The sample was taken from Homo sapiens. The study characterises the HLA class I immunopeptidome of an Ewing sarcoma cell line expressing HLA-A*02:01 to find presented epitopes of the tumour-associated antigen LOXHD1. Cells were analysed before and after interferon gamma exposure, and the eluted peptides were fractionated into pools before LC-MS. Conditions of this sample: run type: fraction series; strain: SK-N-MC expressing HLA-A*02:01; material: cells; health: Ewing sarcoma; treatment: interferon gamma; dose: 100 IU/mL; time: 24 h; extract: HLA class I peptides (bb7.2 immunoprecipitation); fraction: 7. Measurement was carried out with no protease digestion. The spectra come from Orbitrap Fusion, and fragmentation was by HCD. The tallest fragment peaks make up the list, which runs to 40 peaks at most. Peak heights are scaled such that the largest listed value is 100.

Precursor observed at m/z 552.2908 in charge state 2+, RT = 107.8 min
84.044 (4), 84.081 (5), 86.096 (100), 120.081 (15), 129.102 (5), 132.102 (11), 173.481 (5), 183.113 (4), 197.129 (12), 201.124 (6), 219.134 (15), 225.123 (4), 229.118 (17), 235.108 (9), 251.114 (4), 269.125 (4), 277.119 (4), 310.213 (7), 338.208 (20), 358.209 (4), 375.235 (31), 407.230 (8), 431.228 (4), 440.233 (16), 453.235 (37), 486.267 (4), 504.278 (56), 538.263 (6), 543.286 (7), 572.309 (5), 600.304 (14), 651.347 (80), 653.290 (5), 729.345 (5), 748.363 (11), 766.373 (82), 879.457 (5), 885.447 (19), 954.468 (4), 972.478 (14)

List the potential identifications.
[Gln->pyro-Glu]-QLLDFERSL
ID confidence: confident, 99%

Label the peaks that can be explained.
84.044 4 a1
84.081 5 ?
86.096 100 L/I immonium
120.081 15 F immonium
129.102 5 ?
132.102 11 y1
173.481 5 ?
183.113 4 ?
197.129 12 a2
201.124 6 y2-H2O
219.134 15 y2
225.123 4 b2
229.118 17 internal LD
235.108 9 ?
251.114 4 ?
269.125 4 ?
277.119 4 internal FE
310.213 7 a3
338.208 20 b3
358.209 4 y3-NH3
375.235 31 y3
407.230 8 ?
431.228 4 y7-H2O++
440.233 16 y7++
453.235 37 b4
486.267 4 y4-H2O
504.278 56 y4
538.263 6 ?
543.286 7 prec-H2O++
572.309 5 a5
600.304 14 b5
651.347 80 y5
653.290 5 ?
729.345 5 b6
748.363 11 y6-H2O
766.373 82 y6
879.457 5 y7
885.447 19 b7
954.468 4 b8-H2O
972.478 14 b8

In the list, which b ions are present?
b2, b3, b4, b5, b6, b7 and b8.

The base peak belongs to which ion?
The peak at m/z 86.096 comes from L/I immonium, that is, the immonium ion of leucine or isoleucine.

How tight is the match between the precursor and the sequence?
Calculation gives m/z 552.2902, hence an error of +1.1 ppm.